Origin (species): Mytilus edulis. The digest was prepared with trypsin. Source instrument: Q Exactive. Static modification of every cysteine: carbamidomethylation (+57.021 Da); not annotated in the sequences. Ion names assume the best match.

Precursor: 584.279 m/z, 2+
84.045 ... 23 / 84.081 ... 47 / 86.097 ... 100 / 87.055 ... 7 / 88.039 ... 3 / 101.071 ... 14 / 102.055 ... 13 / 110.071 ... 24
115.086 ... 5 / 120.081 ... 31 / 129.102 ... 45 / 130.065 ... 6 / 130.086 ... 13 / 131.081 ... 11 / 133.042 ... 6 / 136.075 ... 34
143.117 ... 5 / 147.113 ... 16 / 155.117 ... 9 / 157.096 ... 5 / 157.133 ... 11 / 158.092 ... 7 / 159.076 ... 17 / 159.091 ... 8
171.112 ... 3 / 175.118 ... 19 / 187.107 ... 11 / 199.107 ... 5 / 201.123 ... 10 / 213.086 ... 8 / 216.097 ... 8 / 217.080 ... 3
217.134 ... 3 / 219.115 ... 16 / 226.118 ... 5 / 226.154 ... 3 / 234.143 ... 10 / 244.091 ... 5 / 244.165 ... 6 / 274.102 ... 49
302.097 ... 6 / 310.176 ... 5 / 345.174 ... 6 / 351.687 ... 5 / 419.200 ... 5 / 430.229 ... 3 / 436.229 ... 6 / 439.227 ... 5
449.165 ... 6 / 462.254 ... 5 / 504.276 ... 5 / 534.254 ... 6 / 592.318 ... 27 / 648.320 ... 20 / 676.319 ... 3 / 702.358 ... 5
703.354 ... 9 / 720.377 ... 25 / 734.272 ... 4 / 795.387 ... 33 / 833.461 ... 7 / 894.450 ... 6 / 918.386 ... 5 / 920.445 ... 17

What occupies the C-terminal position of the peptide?
Lysine, symbol K.

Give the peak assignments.
147.113 is y1 +K; 234.143 is y2 +S; 462.254 is y4 +DL; 648.320 is y6 +GE; 795.387 is y7 +F; 894.450 is y8 +V; 159.076 is b2 +TG; 274.102 is b3 +D; 129.102 is y1-H2O; 130.086 is y1-NH3; 131.081 is a2; 302.097 is internal GED; 449.165 is internal FGED; 84.045 is E-H2O immonium; 84.081 is K-NH3 immonium; 86.097 is L/I immonium; 88.039 is D immonium; 102.055 is E immonium; 120.081 is F immonium

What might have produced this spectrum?
TGDVFGEDLSK
How sure: 0.99